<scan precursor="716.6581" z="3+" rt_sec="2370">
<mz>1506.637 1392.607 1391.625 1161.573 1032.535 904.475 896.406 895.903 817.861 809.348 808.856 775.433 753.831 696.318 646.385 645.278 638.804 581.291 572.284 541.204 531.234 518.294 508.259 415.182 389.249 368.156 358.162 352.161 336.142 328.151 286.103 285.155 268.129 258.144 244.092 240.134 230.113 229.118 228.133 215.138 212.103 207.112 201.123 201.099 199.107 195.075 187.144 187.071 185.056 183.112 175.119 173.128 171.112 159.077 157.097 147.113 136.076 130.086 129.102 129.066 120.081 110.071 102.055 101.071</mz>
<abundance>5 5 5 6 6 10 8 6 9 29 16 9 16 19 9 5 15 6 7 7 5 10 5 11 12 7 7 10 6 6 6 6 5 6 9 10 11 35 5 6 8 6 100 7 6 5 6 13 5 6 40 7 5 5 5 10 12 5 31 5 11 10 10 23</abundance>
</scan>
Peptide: DLEGVQDN(+0.98)DEQEEKETIR
P(correct): 0.99
Mods: deamidation on N8
Explained intensity: 75%
Precursor neutral mass: 2146.952 Da
Residues the ladder does not order: D1-L2, T16-I17
Matched peaks:
175.12	y1
389.25	y3
518.29	y4
646.39	y5
775.43	y6
904.48	y7
1032.54	y8
1161.57	y9
581.29	y9++
638.80	y10++
1391.63	y11
696.32	y11++
1506.64	y12
753.83	y12++
817.86	y13++
895.90	y15++
229.12	b2
358.16	b3
415.18	b4
508.26	y8-NH3++
572.28	y9-H2O++
808.86	y13-H2O++
809.35	y13-NH3++
201.12	a2
129.10	internal GV-CO
157.10	internal GV
159.08	internal EG-CO
187.07	internal EG
187.14	internal TI-CO
215.14	internal TI
228.13	internal VQ
240.13	internal EK-H2O
244.09	internal QD
258.14	internal EK
285.16	internal GVQ
101.07	imm Q
102.06	imm E
896.41	y15++ isotope

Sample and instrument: Sampled organism(s): Drosophila melanogaster. Cleaved with trypsin. How were the spectra acquired? On Q Exactive, using HCD.